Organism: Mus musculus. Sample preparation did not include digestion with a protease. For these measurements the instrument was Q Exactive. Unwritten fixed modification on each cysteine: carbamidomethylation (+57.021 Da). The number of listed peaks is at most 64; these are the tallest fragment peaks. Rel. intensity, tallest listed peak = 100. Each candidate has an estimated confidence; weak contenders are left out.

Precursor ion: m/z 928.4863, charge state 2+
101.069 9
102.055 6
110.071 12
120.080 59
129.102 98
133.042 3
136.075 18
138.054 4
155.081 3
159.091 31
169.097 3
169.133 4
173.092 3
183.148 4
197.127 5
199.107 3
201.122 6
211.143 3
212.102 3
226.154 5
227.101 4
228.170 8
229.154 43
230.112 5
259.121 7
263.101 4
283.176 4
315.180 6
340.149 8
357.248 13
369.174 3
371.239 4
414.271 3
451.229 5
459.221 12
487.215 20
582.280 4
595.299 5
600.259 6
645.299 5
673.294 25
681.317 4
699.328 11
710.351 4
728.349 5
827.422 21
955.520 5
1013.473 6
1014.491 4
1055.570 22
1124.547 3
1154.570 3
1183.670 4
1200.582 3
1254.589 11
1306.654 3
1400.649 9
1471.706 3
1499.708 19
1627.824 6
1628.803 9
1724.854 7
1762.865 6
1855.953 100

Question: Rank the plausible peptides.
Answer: (pyro)-QIDFWKPDSATQVKPL, probability 99%

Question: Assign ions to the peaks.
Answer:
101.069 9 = ?
102.055 6 = ?
110.071 12 = ?
120.080 59 = immonium F
129.102 98 = ?
133.042 3 = ?
136.075 18 = ?
138.054 4 = ?
155.081 3 = ?
159.091 31 = immonium W
169.097 3 = ?
169.133 4 = ?
173.092 3 = ?
183.148 4 = ?
197.127 5 = a2
199.107 3 = ?
201.122 6 = ?
211.143 3 = y2-H2O
212.102 3 = ?
226.154 5 = ?
227.101 4 = ?
228.170 8 = ?
229.154 43 = y2
230.112 5 = ?
259.121 7 = ?
263.101 4 = ?
283.176 4 = ?
315.180 6 = ?
340.149 8 = b3
357.248 13 = y3
369.174 3 = ?
371.239 4 = ?
414.271 3 = ?
451.229 5 = ?
459.221 12 = a4
487.215 20 = b4
582.280 4 = ?
595.299 5 = ?
600.259 6 = internal PDSATQ
645.299 5 = a5
673.294 25 = b5
681.317 4 = ?
699.328 11 = ?
710.351 4 = ?
728.349 5 = ?
827.422 21 = ?
955.520 5 = ?
1013.473 6 = b8
1014.491 4 = ?
1055.570 22 = y10
1124.547 3 = ?
1154.570 3 = ?
1183.670 4 = y11
1200.582 3 = ?
1254.589 11 = b11-H2O
1306.654 3 = ?
1400.649 9 = b12
1471.706 3 = ?
1499.708 19 = b13
1627.824 6 = b14
1628.803 9 = ?
1724.854 7 = b15
1762.865 6 = ?
1855.953 100 = parent